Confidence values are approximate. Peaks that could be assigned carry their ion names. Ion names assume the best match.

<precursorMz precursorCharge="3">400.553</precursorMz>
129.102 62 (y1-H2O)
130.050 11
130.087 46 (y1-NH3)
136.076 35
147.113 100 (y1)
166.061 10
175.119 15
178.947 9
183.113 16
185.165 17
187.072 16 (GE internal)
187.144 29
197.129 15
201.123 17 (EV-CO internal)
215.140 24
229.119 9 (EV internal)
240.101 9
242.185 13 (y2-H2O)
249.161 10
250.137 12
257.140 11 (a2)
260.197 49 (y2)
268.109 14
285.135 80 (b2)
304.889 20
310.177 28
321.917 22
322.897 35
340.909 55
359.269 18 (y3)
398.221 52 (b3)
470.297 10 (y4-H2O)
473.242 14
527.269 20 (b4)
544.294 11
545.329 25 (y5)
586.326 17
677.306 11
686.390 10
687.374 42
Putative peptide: FHLEQGEVIK
Probability: 99%
Not ruled out: none in contention
PTMs: none; Formula: C55H86N14O16; Monoisotopic mass: 1198.6346 Da; Share of listed intensity explained: 52%; Bond coverage: 7 of 9; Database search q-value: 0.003; Order not fixed by the main ion series: F1-H2, G6-E7

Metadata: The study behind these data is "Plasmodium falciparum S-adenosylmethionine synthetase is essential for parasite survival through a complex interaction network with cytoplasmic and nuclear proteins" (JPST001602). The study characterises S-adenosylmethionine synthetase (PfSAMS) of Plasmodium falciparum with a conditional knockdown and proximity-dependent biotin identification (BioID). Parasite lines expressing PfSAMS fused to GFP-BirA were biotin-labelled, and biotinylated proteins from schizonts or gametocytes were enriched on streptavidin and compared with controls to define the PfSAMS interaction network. Recorded for this sample: organism: Plasmodium falciparum; strain: NF54; extract: streptavidin pull-down of biotinylated proteins; method: nanoLC-MS/MS Orbitrap Exploris 480 DDA positive mode. Proteins were digested with trypsin. Which fragmentation method? HCD.